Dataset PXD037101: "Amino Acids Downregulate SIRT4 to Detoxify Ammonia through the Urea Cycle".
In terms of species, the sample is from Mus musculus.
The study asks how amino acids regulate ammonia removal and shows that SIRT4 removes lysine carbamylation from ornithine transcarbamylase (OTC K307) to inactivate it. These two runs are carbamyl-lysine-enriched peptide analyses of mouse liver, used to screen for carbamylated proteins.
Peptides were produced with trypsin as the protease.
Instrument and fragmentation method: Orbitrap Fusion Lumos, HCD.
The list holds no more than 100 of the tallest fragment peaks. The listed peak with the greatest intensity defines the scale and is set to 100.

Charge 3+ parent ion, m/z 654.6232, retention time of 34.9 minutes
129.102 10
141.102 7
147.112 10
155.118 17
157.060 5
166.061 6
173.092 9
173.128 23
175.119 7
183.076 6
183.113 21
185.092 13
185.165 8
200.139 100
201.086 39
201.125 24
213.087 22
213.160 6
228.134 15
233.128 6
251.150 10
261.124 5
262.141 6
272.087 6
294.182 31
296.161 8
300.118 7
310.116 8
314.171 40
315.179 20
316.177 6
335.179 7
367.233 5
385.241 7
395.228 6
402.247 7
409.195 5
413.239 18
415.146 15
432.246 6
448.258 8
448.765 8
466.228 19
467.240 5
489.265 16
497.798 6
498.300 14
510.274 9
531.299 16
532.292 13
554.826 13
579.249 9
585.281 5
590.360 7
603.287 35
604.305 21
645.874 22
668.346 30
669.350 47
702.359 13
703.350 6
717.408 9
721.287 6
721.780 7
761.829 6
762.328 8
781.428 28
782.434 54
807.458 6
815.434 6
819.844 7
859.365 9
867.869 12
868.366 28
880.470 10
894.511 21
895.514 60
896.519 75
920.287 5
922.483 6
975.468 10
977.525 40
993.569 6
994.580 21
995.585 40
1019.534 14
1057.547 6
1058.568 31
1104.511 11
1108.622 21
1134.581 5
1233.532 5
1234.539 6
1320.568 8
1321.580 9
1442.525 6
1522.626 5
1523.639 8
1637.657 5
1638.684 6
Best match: NLPDSDSEEC[Carbamidomethyl]LVHGDFK (secure)
Elemental formula: C82H124N22O32S
Theoretical neutral mass: 1960.8473 Da
Backbone bonds with an ion: 12 of 16
Protein match: Acyl-CoA dehydrogenase family member 11 (Acad11, Q80XL6)
Location: 206-222
Observed mass: 1960.848 Da
Order not shown by the fragments: N1-L2, S5-D6, S7-E8, G14-D15
Annotation: {"129.10": "y1-H2O", "147.11": "y1", "200.14": "a2", "228.13": "b2", "294.18": "y2", "466.23": "y4", "585.28": "y5-H2O", "603.29": "y5", "702.36": "y6", "761.83": "y13^2", "762.33": "y13^2 iso1", "815.43": "y7", "859.37": "y15-NH3^2", "867.87": "y15^2", "975.47": "y8", "1104.51": "y9", "1320.57": "y11", "1321.58": "y11 iso1", "1522.63": "y13", "1523.64": "y13 iso1", "1637.66": "y14"}
Apparently also in the isolation window: EALVILHENIR, charge 2, m/z 653.88; its peaks: y1 175.12, b2 201.09, b3 314.17, y3 402.25, b4 413.24, y5 668.35, y6 781.43, y7 894.51